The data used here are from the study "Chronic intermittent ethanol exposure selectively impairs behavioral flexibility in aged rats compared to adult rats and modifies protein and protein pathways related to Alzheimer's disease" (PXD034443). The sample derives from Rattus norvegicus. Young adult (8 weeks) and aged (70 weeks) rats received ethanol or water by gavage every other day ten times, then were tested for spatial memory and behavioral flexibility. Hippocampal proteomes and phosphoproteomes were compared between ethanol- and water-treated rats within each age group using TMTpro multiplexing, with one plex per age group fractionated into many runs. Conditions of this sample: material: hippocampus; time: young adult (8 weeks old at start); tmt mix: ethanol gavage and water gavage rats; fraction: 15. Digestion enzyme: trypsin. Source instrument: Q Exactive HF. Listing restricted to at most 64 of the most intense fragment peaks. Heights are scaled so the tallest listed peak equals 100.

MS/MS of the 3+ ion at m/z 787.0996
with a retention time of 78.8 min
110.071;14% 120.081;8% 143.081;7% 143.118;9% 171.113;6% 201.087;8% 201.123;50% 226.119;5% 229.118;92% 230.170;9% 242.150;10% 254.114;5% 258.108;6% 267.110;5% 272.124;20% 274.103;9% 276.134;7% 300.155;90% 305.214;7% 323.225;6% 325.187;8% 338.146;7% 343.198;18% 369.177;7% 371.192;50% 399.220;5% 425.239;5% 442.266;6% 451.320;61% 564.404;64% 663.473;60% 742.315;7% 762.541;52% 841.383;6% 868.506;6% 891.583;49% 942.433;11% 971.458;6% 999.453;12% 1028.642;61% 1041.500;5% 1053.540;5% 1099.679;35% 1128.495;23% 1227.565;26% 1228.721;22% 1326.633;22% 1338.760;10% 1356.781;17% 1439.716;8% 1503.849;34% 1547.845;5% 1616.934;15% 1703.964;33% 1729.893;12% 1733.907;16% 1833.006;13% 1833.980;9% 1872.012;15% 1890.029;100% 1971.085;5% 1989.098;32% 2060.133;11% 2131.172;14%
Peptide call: VEAAVGESLFQEAHEVVLK(tmtpro)
Confidence: very high, 99%
Modified residues: a TMTpro tag on K19; Monoisotopic mass: 2358.2756 Da; Precursor error: +0.6 ppm; Share of listed intensity explained: 83%; Bonds covered: 17 of 18; Precursor neutral mass: 2358.277 Da; Order taken from the database: V1-E2
Fragment matches: 451.320 -> y1, 564.404 -> y2, 663.473 -> y3, 762.541 -> y4, 891.583 -> y5, 1028.642 -> y6, 1099.679 -> y7, 1228.721 -> y8, 1356.781 -> y9, 1503.849 -> y10, 1616.934 -> y11, 1703.964 -> y12, 1833.006 -> y13, 1890.029 -> y14, 1989.098 -> y15, 2060.133 -> y16, 2131.172 -> y17, 229.118 -> b2, 300.155 -> b3, 371.192 -> b4, 1338.760 -> y9-H2O, 1872.012 -> y14-H2O, 1971.085 -> y15-H2O, 201.123 -> a2, 343.198 -> a4, 143.081 -> int. AA, 143.118 -> int. AV-CO, 171.113 -> int. AV, 201.087 -> int. EA, 242.150 -> int. AAV, 254.114 -> int. EAA-H2O, 258.108 -> int. QE, 267.110 -> int. HE, 272.124 -> int. EAA, 274.103 -> int. GES, 276.134 -> int. FQ, 338.146 -> int. EAH, 110.071 -> imm(H), 120.081 -> imm(F), 305.214 -> cleaved tag